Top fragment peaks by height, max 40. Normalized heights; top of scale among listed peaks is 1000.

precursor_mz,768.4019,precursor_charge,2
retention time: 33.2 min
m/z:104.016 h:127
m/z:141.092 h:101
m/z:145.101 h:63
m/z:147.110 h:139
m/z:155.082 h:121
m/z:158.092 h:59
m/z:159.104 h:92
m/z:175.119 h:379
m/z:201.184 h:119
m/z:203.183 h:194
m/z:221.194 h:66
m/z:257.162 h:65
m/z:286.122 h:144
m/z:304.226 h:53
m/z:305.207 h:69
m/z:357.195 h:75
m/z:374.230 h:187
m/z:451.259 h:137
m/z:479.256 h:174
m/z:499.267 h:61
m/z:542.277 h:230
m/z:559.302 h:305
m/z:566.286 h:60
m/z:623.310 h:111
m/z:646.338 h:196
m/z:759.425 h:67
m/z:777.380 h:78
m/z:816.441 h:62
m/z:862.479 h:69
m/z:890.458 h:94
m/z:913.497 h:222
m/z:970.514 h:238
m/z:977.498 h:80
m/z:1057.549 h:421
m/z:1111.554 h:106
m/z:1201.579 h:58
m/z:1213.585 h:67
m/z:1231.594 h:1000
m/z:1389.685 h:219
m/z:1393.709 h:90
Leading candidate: [iTRAQ8plex]-C[Propionamide]SGPGLSPGMVR, probability 90%
Chemical formula: C57[13C]7H110N19[15N]O19S2; Theoretical neutral mass: 1534.7903 Da; Bond coverage: 8 of 11; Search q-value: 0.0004; Observed mass: 1534.789 Da; Order taken from the database: P8-V11
Assignments:
155.082 → int. GP
158.092 → y1-NH3
175.119 → y1
257.162 → y2-NH3
286.122 → int. PGM
451.259 → a1
479.256 → b1
542.277 → y5-NH3
559.302 → y5
566.286 → b2
623.310 → b3
646.338 → y6
759.425 → y7
777.380 → b5
816.441 → y8
862.479 → a6
890.458 → b6
913.497 → y9
970.514 → y10
977.498 → b7
1057.549 → y11

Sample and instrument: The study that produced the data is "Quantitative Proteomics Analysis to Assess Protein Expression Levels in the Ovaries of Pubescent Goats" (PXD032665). The biological source of the sample is Capra hircus. Cleaved with trypsin. Source instrument: Q Exactive HF.